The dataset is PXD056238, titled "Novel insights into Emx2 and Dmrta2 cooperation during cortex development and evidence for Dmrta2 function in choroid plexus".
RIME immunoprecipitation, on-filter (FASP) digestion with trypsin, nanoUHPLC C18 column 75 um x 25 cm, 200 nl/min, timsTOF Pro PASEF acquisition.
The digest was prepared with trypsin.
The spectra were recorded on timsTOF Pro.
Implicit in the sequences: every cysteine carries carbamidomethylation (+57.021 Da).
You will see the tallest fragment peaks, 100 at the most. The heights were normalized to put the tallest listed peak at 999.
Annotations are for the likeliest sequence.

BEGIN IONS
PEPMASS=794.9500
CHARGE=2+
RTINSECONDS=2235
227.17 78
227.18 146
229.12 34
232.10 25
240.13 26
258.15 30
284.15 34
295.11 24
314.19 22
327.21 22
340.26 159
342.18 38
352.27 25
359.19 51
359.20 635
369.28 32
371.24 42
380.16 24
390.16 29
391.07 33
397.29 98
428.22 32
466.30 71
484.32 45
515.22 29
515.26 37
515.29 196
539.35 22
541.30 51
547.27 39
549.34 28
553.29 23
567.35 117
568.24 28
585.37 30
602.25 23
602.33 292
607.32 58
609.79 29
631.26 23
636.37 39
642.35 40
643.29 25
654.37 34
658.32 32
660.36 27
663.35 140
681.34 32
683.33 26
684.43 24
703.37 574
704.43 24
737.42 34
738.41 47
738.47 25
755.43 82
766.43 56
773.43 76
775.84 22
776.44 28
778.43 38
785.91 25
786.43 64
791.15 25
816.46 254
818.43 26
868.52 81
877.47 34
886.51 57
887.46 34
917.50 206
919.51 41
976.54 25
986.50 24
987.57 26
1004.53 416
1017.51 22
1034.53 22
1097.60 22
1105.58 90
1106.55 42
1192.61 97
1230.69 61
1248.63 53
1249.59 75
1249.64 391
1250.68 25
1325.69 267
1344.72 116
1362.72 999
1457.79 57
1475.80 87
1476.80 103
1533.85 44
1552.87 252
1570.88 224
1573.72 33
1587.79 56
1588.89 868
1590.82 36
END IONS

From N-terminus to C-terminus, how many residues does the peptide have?
A total of 15 residues.

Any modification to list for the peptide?
No, nothing to report.

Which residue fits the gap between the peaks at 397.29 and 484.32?
Gap: 87.03 | Match: serine (S) | Residue mass: 87.03

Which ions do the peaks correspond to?
1105.58 [y10]; 1192.61 [y11 +S]; 1249.64 [y12 +G]; 1362.72 [y13 +L]; 1475.80 [y14 +L]; 738.41 [y14(2+)]; 227.18 [b2 +LL]; 340.26 [b3 +L]; 397.29 [b4 +G]; 484.32 [b5 +S]; 755.43 [b8 +PSS]; 868.52 [b9 +L]; 703.37 [y6-H2O]; 816.46 [y7-H2O]; 1344.72 [y13-H2O]; 1457.79 [y14-H2O]; 466.30 [b5-H2O]; 737.42 [b8-H2O]; 369.28 [a4]; 786.43 [p-NH3(2+)]; 1588.89 [p]; 1476.80 [y14 M+1]

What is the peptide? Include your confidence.
1. LLLGSPSSLSPFSKR, probable, 90%

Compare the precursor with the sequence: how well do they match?
Theory gives m/z 794.9565; the error is then -8.2 ppm.

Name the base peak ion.
m/z 1362.72, ion y13, the last 13 residues (LGSPSSLSPFSKR), charge 1+.

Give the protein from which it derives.
BCL11 transcription factor A (Bcl11a, Q9QYE3), residues 621 to 635.

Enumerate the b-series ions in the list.
b2, b3, b4, b5, b8 and b9.